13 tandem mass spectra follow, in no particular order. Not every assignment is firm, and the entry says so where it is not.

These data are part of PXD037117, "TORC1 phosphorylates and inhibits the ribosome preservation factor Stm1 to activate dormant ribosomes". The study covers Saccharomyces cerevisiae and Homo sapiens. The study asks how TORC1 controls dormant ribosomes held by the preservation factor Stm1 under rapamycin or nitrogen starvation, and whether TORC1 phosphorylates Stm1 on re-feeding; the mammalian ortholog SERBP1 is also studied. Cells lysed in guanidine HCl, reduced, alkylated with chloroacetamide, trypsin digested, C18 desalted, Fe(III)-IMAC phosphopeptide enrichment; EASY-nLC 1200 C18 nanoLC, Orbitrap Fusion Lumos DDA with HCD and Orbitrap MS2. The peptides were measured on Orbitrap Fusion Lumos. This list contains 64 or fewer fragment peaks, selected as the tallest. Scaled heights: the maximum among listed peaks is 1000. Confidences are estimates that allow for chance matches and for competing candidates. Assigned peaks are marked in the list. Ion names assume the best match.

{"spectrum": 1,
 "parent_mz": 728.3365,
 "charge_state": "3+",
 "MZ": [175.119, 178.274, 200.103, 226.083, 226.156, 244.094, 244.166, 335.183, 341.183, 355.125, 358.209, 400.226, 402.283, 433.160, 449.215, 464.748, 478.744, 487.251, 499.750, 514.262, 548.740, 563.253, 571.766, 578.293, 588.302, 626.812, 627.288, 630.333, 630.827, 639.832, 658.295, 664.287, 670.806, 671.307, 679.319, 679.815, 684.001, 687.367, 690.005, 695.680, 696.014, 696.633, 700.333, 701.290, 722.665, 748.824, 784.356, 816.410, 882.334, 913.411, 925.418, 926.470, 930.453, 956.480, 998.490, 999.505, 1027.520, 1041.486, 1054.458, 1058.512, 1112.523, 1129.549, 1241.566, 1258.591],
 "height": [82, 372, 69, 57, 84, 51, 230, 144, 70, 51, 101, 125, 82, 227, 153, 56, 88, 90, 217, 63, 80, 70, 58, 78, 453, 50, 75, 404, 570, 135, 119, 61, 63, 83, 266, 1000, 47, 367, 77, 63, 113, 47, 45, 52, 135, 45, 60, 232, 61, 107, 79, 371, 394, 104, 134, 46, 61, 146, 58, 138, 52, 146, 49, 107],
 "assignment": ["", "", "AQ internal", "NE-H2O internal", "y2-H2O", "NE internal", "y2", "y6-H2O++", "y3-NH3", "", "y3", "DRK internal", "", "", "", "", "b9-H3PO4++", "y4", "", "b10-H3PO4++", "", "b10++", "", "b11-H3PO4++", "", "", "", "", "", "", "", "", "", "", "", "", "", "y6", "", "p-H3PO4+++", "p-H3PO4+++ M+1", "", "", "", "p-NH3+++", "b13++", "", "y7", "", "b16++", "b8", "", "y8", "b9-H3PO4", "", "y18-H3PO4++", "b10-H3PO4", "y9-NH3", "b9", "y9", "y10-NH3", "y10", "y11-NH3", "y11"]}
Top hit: STDRKS(ph)AVEAQNEVTENPK
Match confidence: uncertain, 45%
Close rivals: S(ph)TDRKSAVEAQNEVTENPK (uncertain, 40%); ST(ph)DRKSAVEAQNEVTENPK (outside chance, 15%)
The doubt is over which residue is modified.

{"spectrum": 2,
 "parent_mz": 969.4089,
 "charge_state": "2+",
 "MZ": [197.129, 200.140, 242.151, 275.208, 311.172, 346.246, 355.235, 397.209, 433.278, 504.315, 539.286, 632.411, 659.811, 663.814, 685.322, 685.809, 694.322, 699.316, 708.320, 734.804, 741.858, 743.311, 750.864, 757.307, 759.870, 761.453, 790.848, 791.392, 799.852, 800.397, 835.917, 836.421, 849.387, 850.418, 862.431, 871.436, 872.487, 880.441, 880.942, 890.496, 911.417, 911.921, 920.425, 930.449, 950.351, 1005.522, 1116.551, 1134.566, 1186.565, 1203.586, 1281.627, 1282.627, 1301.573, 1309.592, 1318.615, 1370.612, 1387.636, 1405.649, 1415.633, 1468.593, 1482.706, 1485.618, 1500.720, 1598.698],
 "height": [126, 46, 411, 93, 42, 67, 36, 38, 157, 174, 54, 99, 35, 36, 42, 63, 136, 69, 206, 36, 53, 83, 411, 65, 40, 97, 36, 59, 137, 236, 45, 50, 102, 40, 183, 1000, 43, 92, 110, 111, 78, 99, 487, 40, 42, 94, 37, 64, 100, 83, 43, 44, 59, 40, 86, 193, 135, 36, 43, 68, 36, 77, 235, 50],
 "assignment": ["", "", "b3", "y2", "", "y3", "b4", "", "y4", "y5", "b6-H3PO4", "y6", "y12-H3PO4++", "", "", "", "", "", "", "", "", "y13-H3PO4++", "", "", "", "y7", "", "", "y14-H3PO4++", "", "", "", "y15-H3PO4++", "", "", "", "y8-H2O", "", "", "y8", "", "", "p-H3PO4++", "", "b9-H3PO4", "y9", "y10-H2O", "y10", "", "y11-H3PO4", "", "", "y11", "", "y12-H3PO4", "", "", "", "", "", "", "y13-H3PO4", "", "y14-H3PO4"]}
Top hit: AAVLS(ph)DS(ph)EDEEKASAKK
Match confidence: secure, 99%

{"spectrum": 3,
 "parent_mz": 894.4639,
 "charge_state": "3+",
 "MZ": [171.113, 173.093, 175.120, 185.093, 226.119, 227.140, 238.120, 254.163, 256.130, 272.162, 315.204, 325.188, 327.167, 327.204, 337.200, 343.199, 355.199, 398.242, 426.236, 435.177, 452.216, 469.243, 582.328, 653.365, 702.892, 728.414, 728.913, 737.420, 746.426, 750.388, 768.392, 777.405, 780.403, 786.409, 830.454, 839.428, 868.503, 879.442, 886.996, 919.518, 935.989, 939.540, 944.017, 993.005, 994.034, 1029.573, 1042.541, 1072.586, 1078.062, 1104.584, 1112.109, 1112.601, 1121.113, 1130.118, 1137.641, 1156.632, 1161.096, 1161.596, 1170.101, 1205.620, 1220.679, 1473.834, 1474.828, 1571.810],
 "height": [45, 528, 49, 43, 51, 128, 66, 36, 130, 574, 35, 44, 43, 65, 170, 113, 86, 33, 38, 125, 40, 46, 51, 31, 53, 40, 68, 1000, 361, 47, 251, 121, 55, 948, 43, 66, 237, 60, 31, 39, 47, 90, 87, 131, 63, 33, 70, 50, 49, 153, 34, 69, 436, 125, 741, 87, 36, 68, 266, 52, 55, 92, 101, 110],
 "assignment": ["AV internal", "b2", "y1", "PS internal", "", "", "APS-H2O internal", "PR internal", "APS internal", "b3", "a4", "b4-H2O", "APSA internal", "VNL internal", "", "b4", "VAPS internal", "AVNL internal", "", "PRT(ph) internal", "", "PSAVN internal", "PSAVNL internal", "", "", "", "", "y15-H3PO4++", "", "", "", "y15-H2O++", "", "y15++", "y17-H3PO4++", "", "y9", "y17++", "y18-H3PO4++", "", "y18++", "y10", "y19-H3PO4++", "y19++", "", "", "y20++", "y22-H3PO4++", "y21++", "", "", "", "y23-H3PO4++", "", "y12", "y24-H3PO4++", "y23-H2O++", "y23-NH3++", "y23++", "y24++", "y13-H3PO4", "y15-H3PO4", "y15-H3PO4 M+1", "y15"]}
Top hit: TAVAPSAVNLADPRT(ph)PTAPAVNLAGAR
Match confidence: probable, 95%

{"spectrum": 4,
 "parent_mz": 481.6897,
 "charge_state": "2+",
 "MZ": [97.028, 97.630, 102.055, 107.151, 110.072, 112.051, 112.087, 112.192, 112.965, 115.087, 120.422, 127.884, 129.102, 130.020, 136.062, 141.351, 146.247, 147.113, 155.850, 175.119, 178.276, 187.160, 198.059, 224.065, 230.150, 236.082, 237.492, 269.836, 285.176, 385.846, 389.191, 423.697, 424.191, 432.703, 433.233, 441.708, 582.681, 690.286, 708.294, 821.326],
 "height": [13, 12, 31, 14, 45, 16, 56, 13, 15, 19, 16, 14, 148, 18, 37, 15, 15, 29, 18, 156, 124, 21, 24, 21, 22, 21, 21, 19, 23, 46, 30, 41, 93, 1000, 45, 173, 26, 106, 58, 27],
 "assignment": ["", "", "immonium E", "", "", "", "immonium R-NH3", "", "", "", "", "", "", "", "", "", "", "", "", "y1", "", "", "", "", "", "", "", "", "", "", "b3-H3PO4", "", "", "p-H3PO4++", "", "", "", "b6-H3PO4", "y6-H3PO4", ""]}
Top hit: RYS(ph)EGDR
Match confidence: secure, 99%

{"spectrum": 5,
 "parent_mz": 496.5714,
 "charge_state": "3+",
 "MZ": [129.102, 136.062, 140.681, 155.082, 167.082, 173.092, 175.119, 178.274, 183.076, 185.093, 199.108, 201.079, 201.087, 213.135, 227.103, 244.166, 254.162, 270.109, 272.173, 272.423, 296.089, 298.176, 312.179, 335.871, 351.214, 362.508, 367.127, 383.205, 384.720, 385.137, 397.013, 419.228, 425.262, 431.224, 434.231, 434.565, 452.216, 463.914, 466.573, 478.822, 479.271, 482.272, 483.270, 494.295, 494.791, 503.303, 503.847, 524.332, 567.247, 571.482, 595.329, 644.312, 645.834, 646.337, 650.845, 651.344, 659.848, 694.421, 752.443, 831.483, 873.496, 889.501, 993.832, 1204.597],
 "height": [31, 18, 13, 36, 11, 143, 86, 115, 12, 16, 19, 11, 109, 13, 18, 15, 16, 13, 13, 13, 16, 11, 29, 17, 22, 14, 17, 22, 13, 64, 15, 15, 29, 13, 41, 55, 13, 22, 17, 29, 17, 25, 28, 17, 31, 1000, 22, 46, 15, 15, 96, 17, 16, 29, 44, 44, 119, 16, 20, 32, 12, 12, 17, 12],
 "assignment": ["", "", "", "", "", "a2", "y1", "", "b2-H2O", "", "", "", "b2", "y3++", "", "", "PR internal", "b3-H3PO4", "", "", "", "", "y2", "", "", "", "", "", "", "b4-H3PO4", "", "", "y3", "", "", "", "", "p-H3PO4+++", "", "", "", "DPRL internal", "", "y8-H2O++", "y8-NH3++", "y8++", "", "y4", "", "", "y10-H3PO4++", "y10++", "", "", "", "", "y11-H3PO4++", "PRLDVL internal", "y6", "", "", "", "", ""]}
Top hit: AES(ph)DPRLDVLHR
Match confidence: secure, 99%

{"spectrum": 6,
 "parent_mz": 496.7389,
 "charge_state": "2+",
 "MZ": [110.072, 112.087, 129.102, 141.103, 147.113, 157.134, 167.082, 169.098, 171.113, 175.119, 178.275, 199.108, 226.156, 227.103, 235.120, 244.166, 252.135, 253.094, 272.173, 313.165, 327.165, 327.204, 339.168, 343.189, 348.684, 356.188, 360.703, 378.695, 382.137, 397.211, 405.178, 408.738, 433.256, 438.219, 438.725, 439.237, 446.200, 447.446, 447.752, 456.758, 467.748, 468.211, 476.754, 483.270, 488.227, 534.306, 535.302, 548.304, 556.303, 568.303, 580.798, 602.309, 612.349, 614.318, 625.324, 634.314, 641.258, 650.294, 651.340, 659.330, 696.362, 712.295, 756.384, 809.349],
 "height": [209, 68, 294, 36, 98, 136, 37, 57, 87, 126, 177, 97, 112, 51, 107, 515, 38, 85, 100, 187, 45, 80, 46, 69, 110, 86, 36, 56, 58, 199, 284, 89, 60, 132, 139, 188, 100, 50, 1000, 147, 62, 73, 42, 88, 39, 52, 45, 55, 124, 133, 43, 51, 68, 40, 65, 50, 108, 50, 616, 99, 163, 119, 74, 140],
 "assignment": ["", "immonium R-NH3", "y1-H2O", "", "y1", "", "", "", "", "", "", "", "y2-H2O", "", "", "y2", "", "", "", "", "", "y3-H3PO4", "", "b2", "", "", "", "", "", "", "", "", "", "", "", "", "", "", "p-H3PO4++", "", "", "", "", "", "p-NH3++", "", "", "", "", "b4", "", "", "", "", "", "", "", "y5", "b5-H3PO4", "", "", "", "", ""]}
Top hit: RWPQT(ph)PK
Match confidence: secure, 99%

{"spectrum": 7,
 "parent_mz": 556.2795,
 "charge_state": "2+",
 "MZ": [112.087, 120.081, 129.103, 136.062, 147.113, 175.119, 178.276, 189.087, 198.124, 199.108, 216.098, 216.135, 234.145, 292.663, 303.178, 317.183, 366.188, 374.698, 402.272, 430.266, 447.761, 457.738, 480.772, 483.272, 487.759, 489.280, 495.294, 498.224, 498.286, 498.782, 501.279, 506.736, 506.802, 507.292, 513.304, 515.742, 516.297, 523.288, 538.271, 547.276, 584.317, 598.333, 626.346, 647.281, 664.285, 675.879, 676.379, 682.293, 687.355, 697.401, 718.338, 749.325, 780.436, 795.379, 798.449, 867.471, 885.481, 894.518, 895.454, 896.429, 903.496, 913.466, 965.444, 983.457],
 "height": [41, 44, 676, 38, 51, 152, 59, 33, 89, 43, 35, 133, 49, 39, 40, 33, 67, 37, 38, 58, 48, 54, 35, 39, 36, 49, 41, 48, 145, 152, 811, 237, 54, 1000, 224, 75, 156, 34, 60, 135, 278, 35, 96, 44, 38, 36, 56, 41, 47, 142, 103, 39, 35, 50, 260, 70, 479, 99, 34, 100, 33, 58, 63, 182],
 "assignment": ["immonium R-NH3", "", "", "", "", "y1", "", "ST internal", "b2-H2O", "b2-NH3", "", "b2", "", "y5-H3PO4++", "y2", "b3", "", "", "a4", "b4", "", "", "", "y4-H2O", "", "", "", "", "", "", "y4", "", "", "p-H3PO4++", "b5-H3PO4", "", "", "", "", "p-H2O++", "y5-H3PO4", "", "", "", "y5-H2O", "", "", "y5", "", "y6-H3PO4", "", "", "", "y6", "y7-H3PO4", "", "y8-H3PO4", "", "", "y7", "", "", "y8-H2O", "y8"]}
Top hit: KSTLT(ph)PTQR
Match confidence: secure, 99%

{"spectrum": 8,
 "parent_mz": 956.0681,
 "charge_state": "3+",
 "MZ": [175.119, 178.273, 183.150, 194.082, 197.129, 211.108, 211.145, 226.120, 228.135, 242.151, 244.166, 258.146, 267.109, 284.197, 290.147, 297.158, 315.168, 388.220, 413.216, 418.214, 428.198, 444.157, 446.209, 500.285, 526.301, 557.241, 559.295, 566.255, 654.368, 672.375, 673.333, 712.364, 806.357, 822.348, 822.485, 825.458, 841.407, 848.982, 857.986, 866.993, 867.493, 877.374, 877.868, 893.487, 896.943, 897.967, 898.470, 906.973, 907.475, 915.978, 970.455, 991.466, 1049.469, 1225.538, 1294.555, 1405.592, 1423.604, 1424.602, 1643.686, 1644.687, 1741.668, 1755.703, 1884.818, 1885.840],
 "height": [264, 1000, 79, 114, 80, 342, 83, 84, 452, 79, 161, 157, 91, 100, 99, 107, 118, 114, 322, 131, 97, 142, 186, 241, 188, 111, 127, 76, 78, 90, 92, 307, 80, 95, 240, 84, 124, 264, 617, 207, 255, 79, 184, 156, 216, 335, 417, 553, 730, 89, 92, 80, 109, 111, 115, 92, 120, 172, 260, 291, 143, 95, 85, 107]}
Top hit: no peptide assigned

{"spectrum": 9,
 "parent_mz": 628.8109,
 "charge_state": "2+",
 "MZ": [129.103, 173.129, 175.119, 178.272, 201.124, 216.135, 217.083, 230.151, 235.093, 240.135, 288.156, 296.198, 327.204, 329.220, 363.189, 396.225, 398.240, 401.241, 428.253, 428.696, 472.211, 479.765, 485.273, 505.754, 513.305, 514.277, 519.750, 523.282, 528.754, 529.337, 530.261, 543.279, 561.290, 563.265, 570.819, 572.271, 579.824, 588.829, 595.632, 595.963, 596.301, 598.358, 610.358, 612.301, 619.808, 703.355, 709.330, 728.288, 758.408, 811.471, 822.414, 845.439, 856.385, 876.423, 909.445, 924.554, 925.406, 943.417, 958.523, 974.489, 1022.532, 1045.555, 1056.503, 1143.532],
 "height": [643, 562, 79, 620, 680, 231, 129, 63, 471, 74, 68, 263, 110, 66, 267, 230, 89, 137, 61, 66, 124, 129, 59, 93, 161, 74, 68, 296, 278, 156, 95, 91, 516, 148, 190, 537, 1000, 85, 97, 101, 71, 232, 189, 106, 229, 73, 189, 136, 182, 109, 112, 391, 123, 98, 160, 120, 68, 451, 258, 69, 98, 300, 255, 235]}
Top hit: unassigned

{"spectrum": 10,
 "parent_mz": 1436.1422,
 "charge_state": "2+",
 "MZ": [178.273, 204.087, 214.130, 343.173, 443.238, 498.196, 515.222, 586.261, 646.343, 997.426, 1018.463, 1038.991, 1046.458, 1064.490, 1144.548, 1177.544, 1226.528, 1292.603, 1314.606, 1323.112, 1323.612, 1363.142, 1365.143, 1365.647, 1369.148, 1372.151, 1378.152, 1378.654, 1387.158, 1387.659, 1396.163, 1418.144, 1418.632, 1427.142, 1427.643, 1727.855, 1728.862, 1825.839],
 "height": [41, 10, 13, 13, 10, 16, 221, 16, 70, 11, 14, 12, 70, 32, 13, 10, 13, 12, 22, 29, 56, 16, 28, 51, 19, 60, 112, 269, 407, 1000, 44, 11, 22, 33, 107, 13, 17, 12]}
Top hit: none found

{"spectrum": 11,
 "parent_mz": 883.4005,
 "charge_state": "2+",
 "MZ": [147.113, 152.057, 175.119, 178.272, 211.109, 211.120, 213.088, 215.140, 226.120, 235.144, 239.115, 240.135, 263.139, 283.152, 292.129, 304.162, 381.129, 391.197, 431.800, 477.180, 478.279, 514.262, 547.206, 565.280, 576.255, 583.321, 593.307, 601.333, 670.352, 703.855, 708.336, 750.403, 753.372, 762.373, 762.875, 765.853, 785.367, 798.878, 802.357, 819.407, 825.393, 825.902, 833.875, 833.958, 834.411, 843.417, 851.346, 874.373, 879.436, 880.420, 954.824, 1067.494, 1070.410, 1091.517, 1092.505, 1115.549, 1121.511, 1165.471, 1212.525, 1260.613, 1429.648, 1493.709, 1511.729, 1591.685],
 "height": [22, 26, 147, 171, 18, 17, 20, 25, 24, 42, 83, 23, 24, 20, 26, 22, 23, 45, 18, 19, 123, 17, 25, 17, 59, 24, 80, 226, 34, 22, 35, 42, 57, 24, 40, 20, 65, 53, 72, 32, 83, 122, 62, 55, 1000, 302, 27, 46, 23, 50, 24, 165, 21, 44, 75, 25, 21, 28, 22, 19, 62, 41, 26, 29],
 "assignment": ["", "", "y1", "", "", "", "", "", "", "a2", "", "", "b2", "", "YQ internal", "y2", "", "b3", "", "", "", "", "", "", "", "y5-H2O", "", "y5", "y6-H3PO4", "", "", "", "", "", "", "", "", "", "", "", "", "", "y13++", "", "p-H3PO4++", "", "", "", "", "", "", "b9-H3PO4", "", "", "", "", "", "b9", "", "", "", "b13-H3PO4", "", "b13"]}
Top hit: VYQYSNSRS(ph)PSLER
Match confidence: probable, 95%

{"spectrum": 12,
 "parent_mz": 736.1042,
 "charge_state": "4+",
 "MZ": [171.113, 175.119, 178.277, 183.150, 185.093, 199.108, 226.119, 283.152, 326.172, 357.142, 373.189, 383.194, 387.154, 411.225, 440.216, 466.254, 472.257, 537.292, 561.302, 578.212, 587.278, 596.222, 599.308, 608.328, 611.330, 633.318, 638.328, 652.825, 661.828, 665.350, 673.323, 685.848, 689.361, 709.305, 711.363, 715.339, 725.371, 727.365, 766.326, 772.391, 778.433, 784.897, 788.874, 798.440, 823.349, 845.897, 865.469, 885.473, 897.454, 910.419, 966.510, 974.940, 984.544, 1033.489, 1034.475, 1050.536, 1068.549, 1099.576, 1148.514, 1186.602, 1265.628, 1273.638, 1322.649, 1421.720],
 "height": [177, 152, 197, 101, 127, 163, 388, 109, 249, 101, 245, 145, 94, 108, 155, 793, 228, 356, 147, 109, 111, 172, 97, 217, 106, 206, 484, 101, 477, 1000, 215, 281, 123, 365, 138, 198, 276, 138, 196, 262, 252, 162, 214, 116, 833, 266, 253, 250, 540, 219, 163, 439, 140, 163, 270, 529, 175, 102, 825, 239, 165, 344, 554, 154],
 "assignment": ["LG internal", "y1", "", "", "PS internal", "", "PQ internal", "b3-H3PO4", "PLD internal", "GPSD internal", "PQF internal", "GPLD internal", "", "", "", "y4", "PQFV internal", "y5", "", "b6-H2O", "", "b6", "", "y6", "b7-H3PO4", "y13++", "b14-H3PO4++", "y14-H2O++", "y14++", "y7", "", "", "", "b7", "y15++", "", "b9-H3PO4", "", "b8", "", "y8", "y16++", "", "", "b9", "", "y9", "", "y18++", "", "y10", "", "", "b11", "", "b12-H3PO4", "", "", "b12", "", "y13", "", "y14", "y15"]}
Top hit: RGS(ph)GSALGGPLDPQFVGPSDTSLGAAPGHR
Match confidence: favoured, 80%
Close rivals: RGSGS(ph)ALGGPLDPQFVGPSDTSLGAAPGHR (outside chance, 20%)
The doubt is over which residue is modified.

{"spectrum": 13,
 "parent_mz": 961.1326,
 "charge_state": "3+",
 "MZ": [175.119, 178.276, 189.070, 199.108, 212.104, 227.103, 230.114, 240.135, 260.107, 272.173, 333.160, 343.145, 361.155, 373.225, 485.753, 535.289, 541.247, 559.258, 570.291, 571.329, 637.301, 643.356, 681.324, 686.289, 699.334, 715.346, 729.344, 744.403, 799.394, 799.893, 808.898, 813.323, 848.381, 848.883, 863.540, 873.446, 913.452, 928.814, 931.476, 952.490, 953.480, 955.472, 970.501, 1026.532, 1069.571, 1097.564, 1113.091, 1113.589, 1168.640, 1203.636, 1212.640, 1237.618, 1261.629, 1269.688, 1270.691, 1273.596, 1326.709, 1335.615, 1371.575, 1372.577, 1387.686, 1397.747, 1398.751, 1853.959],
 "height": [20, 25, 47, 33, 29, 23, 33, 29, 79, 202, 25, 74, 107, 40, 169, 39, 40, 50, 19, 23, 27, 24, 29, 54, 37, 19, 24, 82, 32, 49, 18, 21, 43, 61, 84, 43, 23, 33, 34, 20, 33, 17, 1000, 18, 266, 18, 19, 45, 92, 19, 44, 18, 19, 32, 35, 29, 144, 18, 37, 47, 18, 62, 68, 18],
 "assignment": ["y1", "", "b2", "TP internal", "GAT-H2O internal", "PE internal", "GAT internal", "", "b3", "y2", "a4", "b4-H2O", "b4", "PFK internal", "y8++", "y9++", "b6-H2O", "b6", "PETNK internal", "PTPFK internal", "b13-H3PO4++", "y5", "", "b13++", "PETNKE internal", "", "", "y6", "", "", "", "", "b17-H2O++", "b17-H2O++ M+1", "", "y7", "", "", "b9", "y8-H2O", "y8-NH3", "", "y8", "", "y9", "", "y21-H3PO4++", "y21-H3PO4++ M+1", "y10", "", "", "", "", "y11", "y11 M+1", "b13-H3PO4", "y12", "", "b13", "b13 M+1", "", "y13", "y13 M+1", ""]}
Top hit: MGATPTPFKS(ph)TGDIAGTVVPETNKEPR
Match confidence: favoured, 70%
Close rivals: MGATPTPFKST(ph)GDIAGTVVPETNKEPR (outside chance, 30%)
The doubt is over which residue is modified.